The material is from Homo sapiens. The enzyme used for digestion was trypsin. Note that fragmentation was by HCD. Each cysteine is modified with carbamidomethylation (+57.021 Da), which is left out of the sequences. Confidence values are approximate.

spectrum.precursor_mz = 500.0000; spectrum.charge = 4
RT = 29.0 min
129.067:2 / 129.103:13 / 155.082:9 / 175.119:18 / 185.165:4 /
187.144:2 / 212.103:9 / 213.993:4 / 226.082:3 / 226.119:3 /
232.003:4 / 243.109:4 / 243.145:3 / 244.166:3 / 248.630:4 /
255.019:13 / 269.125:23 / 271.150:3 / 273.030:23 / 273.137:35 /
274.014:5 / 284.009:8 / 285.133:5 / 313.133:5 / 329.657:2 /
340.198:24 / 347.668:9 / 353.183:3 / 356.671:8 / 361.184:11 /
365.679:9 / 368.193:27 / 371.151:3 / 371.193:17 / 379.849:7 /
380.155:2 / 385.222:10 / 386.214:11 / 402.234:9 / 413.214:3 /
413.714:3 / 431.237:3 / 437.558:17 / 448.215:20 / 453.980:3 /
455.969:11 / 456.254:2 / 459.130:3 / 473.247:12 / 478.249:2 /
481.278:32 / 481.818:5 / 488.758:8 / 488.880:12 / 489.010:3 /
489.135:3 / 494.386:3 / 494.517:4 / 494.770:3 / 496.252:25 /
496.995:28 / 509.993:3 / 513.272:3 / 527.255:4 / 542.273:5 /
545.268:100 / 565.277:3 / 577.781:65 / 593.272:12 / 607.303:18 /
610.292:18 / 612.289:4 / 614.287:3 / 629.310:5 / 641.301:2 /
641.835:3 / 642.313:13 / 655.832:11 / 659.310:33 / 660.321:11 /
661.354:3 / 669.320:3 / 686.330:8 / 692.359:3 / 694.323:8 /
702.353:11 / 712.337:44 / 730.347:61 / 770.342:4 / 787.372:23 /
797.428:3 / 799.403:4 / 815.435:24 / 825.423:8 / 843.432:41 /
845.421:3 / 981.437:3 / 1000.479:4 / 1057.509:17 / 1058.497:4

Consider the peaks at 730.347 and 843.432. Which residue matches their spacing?
That is a gap of 113.085, so it matches leucine or isoleucine (L/I) (residue mass 113.084).

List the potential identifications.
RNPSSSTLPGGGVQNPSADR
Confidence: 99%

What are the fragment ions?
- 175.119: y1
- 361.184: y3
- 448.215: y4
- 545.268: y5
- 273.137: y5++
- 659.310: y6
- 787.372: y7
- 1000.479: y10
- 1057.509: y11
- 577.781: y12++
- 271.150: b2
- 542.273: b5
- 730.347: b7
- 365.679: b7++
- 843.432: b8
- 527.255: y5-H2O
- 641.301: y6-H2O
- 770.342: y7-NH3
- 712.337: b7-H2O
- 356.671: b7-H2O++
- 825.423: b8-H2O
- 413.214: b8-H2O++
- 845.421: b18-H2O++
- 702.353: a7
- 815.435: a8
- 155.082: int(PG)
- 212.103: int(NP)
- 243.109: int(QN)
- 269.125: int(PGGG)
- 368.193: int(PGGGV)
- 496.252: int(PGGGVQ)